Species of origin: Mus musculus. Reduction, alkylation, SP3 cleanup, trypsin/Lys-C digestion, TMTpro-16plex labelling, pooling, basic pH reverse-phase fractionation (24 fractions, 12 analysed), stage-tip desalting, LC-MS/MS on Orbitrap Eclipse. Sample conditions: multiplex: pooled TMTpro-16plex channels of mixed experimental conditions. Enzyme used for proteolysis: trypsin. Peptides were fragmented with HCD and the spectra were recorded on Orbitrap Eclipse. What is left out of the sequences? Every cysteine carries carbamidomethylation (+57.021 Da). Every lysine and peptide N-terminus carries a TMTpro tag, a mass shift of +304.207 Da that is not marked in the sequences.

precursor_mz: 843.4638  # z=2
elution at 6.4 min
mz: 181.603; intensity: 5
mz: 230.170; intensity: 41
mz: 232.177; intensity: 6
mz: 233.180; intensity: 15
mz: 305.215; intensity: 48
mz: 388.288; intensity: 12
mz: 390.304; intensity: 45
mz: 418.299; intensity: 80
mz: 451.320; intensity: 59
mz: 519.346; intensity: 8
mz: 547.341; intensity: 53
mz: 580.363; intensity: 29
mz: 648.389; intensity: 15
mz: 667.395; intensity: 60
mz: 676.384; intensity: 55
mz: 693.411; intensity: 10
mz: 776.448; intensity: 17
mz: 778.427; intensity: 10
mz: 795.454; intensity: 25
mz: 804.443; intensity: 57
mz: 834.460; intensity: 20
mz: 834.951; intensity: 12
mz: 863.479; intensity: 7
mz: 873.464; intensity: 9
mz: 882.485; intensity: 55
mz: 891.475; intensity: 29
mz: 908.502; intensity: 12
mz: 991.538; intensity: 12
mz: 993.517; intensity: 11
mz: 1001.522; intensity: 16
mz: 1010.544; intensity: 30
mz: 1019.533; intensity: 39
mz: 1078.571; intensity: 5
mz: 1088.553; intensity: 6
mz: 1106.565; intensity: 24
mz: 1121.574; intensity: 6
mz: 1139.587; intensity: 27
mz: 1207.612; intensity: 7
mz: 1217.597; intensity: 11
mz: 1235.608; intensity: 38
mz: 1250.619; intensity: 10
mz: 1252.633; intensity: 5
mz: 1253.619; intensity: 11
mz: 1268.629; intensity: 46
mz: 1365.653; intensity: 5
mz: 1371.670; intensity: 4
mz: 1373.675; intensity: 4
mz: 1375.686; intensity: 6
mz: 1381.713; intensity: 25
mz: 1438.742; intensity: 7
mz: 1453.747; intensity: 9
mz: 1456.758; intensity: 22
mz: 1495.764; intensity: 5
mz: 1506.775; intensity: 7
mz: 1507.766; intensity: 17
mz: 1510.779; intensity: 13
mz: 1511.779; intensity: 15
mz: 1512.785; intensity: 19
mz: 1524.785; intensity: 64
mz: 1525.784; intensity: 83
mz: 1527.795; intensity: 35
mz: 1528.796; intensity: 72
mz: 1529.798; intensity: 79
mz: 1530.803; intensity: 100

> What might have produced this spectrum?
IEEQSQSEK (prob. 99%)

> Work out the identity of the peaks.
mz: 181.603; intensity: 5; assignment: ?
mz: 230.170; intensity: 41; assignment: ?
mz: 232.177; intensity: 6; assignment: ?
mz: 233.180; intensity: 15; assignment: ?
mz: 305.215; intensity: 48; assignment: cleaved tag
mz: 388.288; intensity: 12; assignment: ?
mz: 390.304; intensity: 45; assignment: a1
mz: 418.299; intensity: 80; assignment: b1
mz: 451.320; intensity: 59; assignment: y1
mz: 519.346; intensity: 8; assignment: a2
mz: 547.341; intensity: 53; assignment: b2
mz: 580.363; intensity: 29; assignment: y2
mz: 648.389; intensity: 15; assignment: a3
mz: 667.395; intensity: 60; assignment: y3
mz: 676.384; intensity: 55; assignment: b3
mz: 693.411; intensity: 10; assignment: ?
mz: 776.448; intensity: 17; assignment: a4
mz: 778.427; intensity: 10; assignment: y4-NH3
mz: 795.454; intensity: 25; assignment: y4
mz: 804.443; intensity: 57; assignment: b4
mz: 834.460; intensity: 20; assignment: precursor-H2O^2
mz: 834.951; intensity: 12; assignment: precursor-NH3^2
mz: 863.479; intensity: 7; assignment: a5
mz: 873.464; intensity: 9; assignment: b5-H2O
mz: 882.485; intensity: 55; assignment: y5
mz: 891.475; intensity: 29; assignment: b5
mz: 908.502; intensity: 12; assignment: ?
mz: 991.538; intensity: 12; assignment: a6
mz: 993.517; intensity: 11; assignment: y6-NH3
mz: 1001.522; intensity: 16; assignment: b6-H2O
mz: 1010.544; intensity: 30; assignment: y6
mz: 1019.533; intensity: 39; assignment: b6
mz: 1078.571; intensity: 5; assignment: a7
mz: 1088.553; intensity: 6; assignment: b7-H2O
mz: 1106.565; intensity: 24; assignment: b7
mz: 1121.574; intensity: 6; assignment: y7-H2O
mz: 1139.587; intensity: 27; assignment: y7
mz: 1207.612; intensity: 7; assignment: a8
mz: 1217.597; intensity: 11; assignment: b8-H2O
mz: 1235.608; intensity: 38; assignment: b8
mz: 1250.619; intensity: 10; assignment: y8-H2O
mz: 1252.633; intensity: 5; assignment: ?
mz: 1253.619; intensity: 11; assignment: ?
mz: 1268.629; intensity: 46; assignment: y8
mz: 1365.653; intensity: 5; assignment: ?
mz: 1371.670; intensity: 4; assignment: ?
mz: 1373.675; intensity: 4; assignment: ?
mz: 1375.686; intensity: 6; assignment: ?
mz: 1381.713; intensity: 25; assignment: ?
mz: 1438.742; intensity: 7; assignment: ?
mz: 1453.747; intensity: 9; assignment: ?
mz: 1456.758; intensity: 22; assignment: ?
mz: 1495.764; intensity: 5; assignment: ?
mz: 1506.775; intensity: 7; assignment: ?
mz: 1507.766; intensity: 17; assignment: ?
mz: 1510.779; intensity: 13; assignment: ?
mz: 1511.779; intensity: 15; assignment: ?
mz: 1512.785; intensity: 19; assignment: ?
mz: 1524.785; intensity: 64; assignment: ?
mz: 1525.784; intensity: 83; assignment: ?
mz: 1527.795; intensity: 35; assignment: ?
mz: 1528.796; intensity: 72; assignment: ?
mz: 1529.798; intensity: 79; assignment: ?
mz: 1530.803; intensity: 100; assignment: ?

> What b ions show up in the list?
b1, b2, b3, b4, b5, b6, b7 and b8.

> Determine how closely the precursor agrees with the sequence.
The m/z calculates to 843.4637, so the error is +0.1 ppm.